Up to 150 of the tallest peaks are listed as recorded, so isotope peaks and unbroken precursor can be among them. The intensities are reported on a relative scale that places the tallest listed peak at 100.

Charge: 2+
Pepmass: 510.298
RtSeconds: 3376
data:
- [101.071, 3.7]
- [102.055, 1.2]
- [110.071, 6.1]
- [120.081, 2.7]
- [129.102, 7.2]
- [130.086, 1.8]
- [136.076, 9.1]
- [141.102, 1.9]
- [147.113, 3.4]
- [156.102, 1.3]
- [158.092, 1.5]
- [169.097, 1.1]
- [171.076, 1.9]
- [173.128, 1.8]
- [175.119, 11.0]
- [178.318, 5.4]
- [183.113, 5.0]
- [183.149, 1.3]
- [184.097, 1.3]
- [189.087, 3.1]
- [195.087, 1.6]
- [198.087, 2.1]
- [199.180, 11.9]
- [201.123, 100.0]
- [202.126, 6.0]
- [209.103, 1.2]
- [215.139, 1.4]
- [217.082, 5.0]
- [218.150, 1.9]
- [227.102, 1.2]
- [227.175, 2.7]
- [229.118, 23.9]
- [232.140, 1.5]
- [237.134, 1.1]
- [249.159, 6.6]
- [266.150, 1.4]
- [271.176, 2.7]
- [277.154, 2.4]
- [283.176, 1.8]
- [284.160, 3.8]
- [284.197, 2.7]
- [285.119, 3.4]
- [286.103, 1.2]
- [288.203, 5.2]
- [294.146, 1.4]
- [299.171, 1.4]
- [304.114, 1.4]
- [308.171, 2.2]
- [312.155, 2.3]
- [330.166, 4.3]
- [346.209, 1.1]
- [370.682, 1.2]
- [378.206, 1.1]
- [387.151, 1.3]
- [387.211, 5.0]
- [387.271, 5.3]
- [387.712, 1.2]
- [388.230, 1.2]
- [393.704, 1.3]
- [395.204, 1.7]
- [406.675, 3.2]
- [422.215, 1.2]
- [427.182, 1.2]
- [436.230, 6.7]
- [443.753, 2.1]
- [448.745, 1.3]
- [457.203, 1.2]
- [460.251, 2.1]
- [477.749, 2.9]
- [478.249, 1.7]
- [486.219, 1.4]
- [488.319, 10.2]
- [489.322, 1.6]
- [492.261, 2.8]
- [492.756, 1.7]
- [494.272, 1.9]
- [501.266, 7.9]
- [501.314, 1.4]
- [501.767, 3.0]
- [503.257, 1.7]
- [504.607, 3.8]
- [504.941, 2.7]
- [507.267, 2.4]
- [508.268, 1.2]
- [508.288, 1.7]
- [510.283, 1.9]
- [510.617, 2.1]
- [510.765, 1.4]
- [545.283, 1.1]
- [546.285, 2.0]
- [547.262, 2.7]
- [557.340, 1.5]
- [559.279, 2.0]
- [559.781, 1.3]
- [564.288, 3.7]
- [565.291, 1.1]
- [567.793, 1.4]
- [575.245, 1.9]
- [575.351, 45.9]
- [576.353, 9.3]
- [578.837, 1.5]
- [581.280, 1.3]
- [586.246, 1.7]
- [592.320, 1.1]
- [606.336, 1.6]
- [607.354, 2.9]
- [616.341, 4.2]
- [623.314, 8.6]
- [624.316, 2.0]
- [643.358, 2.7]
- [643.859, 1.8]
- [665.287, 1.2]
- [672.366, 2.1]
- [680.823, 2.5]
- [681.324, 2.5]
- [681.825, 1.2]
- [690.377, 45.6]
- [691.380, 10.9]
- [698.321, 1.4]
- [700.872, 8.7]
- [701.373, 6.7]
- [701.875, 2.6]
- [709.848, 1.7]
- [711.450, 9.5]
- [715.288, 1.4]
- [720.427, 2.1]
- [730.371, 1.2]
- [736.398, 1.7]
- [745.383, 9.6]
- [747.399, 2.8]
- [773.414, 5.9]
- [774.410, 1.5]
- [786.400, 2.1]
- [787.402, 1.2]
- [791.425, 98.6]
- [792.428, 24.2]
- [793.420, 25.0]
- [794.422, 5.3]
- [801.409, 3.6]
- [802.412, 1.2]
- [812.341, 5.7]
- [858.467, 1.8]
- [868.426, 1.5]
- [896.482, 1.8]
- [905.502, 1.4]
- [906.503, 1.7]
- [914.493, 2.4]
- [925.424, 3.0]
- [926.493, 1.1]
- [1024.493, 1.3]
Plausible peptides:
1. LIGIYTSPR, probability 65%
2. LIGLYTSPR, probability 20%
Measured neutral mass: 1018.581 Da
Fragment ions under the best match:
m/z 175.119: y(1)
m/z 460.251: y(4)
m/z 623.314: y(5)
m/z 736.398: y(6)
m/z 793.420: y(7)
m/z 906.503: y(8)
m/z 227.175: b(2)
m/z 284.197: b(3)
m/z 158.092: y(1)-NH3
m/z 199.180: a(2)
m/z 136.076: imm. Y
m/z 624.316: y(5) isotope
m/z 794.422: y(7) isotope
Probably mixed in: DLTDSTVLR (2+), giving b(2) 229.118, y(2) 288.203, b(3) 330.166, y(3) 387.271, y(4) 488.319, y(5) 575.351, y(6) 690.377, y(7) 791.425

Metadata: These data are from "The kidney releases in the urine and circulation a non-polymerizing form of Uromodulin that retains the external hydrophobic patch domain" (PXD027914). Experimental condition: organism: Homo sapiens; method: Orbitrap Fusion Lumos, trypsin digest, EThcD. Digestion protease: trypsin. The method of fragmentation was HCD.